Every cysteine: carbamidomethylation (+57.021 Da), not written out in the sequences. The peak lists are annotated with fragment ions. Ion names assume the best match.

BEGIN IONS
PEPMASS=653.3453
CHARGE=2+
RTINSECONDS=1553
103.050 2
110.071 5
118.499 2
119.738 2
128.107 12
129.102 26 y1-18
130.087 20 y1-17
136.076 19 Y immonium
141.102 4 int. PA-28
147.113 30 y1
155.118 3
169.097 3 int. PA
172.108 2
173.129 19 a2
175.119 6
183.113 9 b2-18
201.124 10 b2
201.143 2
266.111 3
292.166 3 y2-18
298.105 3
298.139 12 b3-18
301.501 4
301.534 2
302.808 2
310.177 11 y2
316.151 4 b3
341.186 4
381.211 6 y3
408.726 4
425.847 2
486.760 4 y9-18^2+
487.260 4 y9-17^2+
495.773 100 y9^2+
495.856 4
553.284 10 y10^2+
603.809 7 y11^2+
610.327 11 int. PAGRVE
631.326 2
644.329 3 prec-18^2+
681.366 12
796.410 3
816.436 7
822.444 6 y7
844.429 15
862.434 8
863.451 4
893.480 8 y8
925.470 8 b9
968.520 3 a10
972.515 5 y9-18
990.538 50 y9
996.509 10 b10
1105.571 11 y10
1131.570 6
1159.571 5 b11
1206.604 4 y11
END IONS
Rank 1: VTDPAGRVEAYK
P(correct): 0.99
PTMs: none
Precursor error: +2.7 ppm
Share of listed intensity explained: 77%
Measured neutral mass: 1304.676 Da
Order taken from the database: G6-E9

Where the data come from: Species: Streptomyces peucetius subsp. caesius. Protease for the digest: trypsin. MS2 spectra: HCD, acquired on Q Exactive HF.